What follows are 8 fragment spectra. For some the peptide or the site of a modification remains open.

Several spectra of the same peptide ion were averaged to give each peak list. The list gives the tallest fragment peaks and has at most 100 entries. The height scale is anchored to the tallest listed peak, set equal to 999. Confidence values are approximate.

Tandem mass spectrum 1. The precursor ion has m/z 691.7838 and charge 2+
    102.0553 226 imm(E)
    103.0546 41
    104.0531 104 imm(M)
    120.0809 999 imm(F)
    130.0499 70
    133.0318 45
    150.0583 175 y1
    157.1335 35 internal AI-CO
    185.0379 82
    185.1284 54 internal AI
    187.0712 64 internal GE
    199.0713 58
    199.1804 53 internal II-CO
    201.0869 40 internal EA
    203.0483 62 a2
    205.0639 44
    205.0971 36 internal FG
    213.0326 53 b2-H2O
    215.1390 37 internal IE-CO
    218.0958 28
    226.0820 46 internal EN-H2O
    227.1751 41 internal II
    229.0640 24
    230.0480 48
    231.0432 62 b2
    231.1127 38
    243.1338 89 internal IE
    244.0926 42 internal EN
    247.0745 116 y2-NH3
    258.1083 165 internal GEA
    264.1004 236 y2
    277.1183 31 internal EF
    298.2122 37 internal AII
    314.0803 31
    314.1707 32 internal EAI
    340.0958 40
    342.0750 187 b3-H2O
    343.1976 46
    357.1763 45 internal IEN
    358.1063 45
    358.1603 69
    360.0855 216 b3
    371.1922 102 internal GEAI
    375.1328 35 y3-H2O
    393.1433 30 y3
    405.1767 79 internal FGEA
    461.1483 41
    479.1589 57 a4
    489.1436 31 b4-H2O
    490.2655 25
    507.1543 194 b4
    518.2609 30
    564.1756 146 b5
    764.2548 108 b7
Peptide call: C[Pyro-carbamidomethyl]SEFGEAIIENM (very high)

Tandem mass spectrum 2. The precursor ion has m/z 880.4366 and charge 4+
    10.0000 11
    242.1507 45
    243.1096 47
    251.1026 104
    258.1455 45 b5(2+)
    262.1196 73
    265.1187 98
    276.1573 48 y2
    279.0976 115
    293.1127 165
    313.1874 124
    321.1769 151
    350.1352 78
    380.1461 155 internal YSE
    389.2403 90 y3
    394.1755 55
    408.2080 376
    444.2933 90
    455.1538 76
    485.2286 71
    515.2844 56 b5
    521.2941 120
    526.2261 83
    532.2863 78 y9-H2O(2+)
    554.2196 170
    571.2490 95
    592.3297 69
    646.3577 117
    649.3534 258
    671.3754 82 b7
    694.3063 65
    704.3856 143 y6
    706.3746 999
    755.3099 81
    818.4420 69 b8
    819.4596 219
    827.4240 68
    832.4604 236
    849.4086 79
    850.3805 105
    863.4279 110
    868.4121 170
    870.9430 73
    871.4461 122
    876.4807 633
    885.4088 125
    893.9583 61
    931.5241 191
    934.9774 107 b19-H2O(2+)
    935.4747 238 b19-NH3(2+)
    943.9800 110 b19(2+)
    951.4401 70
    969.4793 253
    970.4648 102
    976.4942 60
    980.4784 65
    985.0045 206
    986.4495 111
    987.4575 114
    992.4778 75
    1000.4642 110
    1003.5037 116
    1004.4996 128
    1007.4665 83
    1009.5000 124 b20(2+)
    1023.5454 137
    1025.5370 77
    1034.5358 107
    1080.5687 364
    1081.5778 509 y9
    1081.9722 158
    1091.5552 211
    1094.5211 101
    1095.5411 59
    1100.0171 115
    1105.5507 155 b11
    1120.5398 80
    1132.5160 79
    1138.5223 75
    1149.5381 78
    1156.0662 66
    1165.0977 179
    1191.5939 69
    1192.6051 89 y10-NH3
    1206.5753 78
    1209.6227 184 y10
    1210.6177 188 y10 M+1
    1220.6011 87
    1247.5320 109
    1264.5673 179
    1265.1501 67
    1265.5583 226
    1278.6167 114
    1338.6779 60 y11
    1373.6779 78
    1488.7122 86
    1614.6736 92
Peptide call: ATKVDGVFTADPAKDPTATMYEQLTYSEVLEK (high)

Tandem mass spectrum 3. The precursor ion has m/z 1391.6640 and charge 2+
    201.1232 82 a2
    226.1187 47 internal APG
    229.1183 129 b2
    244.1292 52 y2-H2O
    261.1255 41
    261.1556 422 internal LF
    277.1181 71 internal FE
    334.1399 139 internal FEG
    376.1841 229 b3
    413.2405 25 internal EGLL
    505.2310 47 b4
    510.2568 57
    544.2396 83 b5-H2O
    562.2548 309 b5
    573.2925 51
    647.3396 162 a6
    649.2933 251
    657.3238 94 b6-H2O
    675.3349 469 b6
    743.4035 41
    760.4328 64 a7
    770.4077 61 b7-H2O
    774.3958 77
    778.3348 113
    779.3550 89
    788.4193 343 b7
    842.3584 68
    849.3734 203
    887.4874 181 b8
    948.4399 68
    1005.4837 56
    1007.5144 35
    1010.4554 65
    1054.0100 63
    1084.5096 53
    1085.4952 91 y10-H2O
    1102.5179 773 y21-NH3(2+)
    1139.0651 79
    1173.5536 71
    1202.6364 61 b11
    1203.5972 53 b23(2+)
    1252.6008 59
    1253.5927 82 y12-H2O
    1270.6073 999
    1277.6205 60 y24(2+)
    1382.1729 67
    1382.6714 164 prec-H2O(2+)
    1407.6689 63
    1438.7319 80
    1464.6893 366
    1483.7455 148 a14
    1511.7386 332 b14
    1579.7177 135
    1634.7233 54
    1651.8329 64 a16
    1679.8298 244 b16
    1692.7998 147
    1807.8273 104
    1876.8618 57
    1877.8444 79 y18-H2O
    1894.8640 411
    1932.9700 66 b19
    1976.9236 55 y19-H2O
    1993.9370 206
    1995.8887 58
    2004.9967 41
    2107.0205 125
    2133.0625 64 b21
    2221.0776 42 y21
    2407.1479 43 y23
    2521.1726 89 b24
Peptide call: DLFEGLLVSDLDGHPAPGVAESWDN[Deamidated]K (very high)

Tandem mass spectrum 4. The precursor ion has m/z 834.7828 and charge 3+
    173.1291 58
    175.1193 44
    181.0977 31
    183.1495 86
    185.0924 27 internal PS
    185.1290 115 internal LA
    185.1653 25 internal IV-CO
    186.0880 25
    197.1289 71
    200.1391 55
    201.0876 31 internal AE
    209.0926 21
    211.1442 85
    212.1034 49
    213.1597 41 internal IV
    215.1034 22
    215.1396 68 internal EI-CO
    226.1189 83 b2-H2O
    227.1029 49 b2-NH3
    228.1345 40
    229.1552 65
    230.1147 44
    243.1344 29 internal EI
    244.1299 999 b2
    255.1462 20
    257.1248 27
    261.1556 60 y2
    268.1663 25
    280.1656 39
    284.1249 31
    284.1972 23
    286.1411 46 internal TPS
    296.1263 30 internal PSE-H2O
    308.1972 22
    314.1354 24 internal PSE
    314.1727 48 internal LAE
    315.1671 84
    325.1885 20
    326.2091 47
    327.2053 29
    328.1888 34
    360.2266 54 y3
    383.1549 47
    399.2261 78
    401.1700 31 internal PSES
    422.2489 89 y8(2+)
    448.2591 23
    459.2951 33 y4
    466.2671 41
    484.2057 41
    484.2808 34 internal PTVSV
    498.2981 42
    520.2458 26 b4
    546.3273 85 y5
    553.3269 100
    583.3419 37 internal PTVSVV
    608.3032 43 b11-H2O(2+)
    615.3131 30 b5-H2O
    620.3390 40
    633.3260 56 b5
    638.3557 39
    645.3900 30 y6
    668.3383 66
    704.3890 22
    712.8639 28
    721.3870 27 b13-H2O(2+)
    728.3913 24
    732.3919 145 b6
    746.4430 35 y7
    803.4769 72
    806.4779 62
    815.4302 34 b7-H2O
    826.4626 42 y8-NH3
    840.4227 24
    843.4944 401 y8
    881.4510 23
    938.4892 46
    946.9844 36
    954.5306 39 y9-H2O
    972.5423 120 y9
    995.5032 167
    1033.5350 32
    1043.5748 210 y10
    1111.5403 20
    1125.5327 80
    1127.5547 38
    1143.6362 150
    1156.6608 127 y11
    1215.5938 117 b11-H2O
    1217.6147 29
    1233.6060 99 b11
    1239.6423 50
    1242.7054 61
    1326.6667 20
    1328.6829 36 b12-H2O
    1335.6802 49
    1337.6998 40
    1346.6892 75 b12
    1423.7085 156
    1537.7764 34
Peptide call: DKFEIVTPSESILAEPTVSVVNK (very high)

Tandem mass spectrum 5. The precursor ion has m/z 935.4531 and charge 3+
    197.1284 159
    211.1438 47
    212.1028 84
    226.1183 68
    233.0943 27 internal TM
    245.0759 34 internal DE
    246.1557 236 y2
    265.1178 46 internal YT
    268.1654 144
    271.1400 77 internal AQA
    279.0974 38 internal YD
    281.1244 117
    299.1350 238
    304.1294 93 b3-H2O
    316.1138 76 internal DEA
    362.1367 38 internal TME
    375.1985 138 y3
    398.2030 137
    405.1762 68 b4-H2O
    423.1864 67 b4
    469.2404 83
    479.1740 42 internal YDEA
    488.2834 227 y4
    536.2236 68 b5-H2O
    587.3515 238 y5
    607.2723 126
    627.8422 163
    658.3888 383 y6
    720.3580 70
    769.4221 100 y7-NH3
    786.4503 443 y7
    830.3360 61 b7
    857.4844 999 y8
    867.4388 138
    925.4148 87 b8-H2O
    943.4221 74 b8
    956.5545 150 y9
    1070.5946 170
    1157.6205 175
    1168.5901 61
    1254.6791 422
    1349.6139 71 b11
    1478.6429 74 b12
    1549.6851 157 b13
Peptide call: ASYTMEFLKYDEAPSN[Deamidated]VAQAVIEAR (very high)

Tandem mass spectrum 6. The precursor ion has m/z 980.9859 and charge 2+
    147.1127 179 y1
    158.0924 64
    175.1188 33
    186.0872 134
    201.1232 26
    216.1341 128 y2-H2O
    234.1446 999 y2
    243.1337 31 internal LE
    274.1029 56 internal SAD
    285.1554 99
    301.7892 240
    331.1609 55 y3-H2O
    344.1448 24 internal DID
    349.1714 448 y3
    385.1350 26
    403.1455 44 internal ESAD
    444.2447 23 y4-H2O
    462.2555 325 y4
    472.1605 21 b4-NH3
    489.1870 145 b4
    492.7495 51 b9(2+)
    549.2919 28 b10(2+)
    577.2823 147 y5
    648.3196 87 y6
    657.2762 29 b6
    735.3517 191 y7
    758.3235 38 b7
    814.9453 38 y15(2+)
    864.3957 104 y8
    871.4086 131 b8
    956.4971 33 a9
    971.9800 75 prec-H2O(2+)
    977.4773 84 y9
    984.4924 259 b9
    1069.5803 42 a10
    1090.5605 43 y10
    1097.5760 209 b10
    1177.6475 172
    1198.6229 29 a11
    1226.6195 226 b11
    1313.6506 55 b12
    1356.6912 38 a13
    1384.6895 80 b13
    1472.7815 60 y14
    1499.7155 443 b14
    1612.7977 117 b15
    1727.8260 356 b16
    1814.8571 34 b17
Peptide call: C[Carbamidomethyl]GDRPATLLLESADIDSK (very high)

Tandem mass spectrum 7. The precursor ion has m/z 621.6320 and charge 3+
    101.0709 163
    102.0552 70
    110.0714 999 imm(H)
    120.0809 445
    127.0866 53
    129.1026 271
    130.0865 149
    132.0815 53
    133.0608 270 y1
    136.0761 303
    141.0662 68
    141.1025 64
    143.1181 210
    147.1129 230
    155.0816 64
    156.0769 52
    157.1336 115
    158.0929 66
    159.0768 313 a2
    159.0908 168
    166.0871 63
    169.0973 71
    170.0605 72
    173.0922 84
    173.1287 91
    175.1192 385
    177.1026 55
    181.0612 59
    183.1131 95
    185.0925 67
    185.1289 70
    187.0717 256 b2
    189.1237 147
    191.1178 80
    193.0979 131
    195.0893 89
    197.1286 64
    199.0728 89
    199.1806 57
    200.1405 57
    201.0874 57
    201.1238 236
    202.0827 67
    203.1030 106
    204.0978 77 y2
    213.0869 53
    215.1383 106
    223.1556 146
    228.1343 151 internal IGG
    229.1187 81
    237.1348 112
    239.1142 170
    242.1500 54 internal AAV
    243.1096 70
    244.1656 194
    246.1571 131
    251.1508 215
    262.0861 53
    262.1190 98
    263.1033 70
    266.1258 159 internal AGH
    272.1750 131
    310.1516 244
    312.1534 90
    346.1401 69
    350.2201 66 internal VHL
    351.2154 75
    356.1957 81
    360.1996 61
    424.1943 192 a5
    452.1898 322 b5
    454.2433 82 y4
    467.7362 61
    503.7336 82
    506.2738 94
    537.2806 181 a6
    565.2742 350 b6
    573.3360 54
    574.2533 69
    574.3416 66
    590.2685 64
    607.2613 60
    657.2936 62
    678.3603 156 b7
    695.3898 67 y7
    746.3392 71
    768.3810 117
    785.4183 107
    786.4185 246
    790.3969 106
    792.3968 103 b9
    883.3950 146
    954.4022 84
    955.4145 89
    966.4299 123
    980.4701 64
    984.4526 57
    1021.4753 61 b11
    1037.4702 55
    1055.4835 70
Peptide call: DAAGHLIGGNN[Deamidated]M[Oxidation]AAVHLAN (low); DAAGHLIGGN[Deamidated]NM[Oxidation]AAVHLAN (low)
Localization is not certain.

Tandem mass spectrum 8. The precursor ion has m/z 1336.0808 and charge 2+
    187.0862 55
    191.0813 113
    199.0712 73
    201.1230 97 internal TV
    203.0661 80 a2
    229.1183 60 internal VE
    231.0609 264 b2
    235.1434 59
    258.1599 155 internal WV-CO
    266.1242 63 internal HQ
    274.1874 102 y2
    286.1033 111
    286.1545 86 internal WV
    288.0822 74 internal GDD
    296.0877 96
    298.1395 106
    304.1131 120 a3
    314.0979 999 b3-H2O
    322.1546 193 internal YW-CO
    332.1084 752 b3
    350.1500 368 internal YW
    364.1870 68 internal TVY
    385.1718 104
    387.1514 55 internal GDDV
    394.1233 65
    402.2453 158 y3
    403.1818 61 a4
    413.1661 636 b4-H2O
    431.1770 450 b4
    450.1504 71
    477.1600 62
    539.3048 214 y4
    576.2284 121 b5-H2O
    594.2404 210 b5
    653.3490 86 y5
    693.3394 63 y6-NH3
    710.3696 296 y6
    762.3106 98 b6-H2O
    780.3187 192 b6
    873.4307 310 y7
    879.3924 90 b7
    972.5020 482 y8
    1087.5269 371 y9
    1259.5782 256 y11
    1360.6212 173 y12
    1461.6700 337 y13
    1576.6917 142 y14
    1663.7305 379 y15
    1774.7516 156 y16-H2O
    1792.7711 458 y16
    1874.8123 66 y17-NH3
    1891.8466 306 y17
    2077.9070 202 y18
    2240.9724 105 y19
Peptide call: DDTVYWVESDTTGDDVYGNHQVR (very high)

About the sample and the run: Taxonomy: Escherichia coli. These are HCD spectra.